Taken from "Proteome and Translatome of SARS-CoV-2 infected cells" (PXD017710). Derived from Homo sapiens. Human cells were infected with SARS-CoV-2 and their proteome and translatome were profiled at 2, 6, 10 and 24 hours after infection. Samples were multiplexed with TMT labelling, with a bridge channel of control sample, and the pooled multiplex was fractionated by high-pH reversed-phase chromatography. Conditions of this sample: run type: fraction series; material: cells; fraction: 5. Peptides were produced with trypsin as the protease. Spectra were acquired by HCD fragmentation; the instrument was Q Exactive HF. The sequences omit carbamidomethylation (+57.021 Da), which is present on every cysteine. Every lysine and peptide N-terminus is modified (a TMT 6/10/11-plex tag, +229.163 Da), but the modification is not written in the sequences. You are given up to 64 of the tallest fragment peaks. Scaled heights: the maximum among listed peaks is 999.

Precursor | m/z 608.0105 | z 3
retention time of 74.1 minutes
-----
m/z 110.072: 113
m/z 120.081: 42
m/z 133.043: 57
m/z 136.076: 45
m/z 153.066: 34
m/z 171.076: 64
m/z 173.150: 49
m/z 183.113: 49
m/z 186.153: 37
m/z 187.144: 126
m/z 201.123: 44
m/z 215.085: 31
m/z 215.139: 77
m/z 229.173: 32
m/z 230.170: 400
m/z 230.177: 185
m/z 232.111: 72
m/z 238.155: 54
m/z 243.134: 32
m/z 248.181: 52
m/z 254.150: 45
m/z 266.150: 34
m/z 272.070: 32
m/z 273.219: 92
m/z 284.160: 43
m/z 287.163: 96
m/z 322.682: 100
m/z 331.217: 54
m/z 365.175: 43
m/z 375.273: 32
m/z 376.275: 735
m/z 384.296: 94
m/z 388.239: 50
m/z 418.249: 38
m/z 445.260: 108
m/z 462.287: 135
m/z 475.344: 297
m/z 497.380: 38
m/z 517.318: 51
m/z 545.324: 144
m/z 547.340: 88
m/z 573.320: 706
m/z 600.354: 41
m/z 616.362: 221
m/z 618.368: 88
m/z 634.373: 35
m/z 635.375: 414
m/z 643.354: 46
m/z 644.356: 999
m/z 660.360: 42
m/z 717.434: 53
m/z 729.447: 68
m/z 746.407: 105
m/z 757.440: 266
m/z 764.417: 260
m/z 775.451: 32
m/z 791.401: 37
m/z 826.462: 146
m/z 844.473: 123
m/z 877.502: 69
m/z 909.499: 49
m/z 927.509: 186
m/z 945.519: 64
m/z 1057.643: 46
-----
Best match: TGGQALSTLECVK (prob. 99%)
Formula: C72[13C]8H138N18[15N]2O25S
Calculated mass: 1821.0072 Da
Error: +1.4 ppm
Bonds covered: 12 of 12
Taxon: Homo sapiens
Stretches of unproven order: none
Identified fragments: 133.043 -> imm C(cam), 183.113 -> internal LS-18, 187.144 -> internal TL-28, 201.123 -> internal LS, 215.139 -> internal TL, 230.170 -> cleaved tag, 243.134 -> internal LE, 331.217 -> b1, 376.275 -> y1, 388.239 -> b2, 445.260 -> b3, 475.344 -> y2, 545.324 -> a4, 573.320 -> b4, 616.362 -> a5, 635.375 -> y3, 644.356 -> b5, 729.447 -> a6, 746.407 -> y12(2+), 757.440 -> b6, 764.417 -> y4, 826.462 -> b7-18, 844.473 -> b7, 877.502 -> y5, 927.509 -> b8-18, 945.519 -> b8